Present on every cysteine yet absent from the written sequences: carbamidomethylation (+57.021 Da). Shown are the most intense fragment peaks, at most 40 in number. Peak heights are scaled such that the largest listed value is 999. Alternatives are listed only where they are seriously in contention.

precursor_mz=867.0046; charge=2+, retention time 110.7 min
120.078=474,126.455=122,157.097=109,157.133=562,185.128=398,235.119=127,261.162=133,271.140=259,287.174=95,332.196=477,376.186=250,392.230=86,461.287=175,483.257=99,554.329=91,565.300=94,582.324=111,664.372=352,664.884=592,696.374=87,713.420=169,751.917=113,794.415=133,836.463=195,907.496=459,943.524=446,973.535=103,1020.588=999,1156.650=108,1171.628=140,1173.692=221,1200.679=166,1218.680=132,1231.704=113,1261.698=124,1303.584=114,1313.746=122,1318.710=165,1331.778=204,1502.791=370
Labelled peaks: 713.420 -> y7 | 1173.692 -> y11 | 185.128 -> b2 | 332.196 -> b3 | 794.415 -> b7 | 907.496 -> b8 | 1020.588 -> b9 | 1218.680 -> b11 | 1331.778 -> b12 | 751.917 -> b14^2 | 1156.650 -> y11-NH3 | 1200.679 -> b11-H2O | 1313.746 -> b12-H2O | 157.133 -> a2 | 157.097 -> int. GV | 235.119 -> int. PH | 271.140 -> int. NGV | 376.186 -> int. FLD | 461.287 -> int. PHLL | 483.257 -> int. PTLNG | 582.324 -> int. PTLNGV | 120.078 -> imm. F
Best hit: AIFLDPHLLPTLNGVL
Confidence: 99%
Mods: none
Intensity explained: 63%
From protein: AMP-dependent synthetase/ligase domain-containing protein (SMACR_01764, A0A8S9A0U6)
Position in protein: 198-213
Taxon: Sordaria macrospora
Observed mass: 1731.995 Da
Peptide ends: one end was not made by the enzyme
Residues the ladder does not order: A1-I2, L4-D5, P6-H7, P10-T11, N13-G14, V15-L16

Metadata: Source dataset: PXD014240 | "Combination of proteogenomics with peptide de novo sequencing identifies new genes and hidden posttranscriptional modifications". Organism: Sordaria macrospora. Proteogenomics study refining the genome annotation of the model fungus Sordaria macrospora by combining database searches, six-frame translation and de novo peptide sequencing. Wild-type mycelium was grown in different media (BMM, CM, SWG) and for different times (2 to 7 days) to cover developmental and physiological states, including detection of A-to-I RNA editing events. Experimental condition: strain: R19027 (wild type); genotype: wild type; genome: PRJNA391581; material: mycelium; time: 7 days; medium: BMM liquid medium; method: trypsin digestion, pH 8. Cleaved with trypsin.